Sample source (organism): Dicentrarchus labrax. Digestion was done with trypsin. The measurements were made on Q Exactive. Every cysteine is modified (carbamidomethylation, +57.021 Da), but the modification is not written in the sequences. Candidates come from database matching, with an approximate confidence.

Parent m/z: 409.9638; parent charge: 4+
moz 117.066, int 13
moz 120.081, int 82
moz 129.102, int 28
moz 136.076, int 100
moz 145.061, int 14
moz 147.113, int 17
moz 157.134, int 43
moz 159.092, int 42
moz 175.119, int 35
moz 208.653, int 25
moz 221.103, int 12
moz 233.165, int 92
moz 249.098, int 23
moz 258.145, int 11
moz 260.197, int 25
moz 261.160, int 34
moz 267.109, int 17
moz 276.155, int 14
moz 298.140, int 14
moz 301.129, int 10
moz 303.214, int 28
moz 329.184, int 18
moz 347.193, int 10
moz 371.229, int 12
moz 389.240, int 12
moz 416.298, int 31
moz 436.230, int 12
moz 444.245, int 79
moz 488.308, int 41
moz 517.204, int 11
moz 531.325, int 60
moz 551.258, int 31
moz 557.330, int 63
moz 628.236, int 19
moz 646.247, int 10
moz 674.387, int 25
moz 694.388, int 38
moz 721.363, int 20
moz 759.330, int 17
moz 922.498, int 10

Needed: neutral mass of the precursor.
1635.826 Da, found by subtracting 1.00728 from the m/z and multiplying the difference by 4.

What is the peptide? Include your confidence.
ALEHYTDLYDIKR [high]

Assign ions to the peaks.
y1 175.119
y2 303.214
y3 416.298
y3²⁺ 208.653
y4 531.325
y5 694.388
y7 922.498
a2 157.134
int(HYTD) 517.204
immonium Y 136.076